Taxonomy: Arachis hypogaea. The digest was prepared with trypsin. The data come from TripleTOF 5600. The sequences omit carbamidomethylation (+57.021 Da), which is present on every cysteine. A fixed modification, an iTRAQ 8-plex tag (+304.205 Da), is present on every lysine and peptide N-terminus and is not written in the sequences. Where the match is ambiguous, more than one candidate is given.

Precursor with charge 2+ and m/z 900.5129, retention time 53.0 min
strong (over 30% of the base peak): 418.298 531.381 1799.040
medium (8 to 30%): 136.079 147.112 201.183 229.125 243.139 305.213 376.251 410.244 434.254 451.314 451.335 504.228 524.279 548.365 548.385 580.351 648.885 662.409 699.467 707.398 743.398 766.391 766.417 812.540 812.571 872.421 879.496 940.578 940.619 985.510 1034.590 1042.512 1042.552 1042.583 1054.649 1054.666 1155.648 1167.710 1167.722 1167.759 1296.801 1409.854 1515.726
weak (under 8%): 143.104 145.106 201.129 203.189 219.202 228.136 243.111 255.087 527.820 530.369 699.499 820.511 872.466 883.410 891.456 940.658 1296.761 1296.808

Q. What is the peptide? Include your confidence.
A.
  LIPAIQNIEIVEGS (confidence 99%)

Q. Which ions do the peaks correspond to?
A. 418.298 b1; 531.381 b2; 699.467 b4; 812.540 b5; 940.619 b6; 1054.649 b7; 1167.722 b8; 1296.801 b9; 1409.854 b10; 524.279 PAIQN internal; 305.213 cleaved tag

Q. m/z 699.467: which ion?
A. Identity of m/z 699.467: b4 - the first 4 residues (LIPA), charge 1+.